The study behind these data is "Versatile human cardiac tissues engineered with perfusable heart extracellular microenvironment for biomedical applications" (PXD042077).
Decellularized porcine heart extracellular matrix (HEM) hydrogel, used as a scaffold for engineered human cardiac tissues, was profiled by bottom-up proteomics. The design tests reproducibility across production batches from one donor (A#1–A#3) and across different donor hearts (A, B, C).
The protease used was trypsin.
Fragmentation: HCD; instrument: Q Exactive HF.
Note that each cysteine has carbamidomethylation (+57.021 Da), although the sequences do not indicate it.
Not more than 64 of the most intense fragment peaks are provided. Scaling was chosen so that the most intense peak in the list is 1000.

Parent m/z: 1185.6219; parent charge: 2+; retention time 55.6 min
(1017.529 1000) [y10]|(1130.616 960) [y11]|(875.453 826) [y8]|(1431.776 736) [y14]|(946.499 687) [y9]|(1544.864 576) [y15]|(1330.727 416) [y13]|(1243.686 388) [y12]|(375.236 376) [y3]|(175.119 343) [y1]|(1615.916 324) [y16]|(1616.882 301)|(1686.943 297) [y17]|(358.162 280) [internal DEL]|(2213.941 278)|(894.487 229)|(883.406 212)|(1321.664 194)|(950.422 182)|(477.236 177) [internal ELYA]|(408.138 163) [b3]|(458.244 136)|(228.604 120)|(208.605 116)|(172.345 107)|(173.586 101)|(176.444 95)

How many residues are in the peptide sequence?
22 residues long.

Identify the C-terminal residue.
Arginine (R)

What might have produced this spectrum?
YDELYAALTSLLAAGSQLDTVR - 90%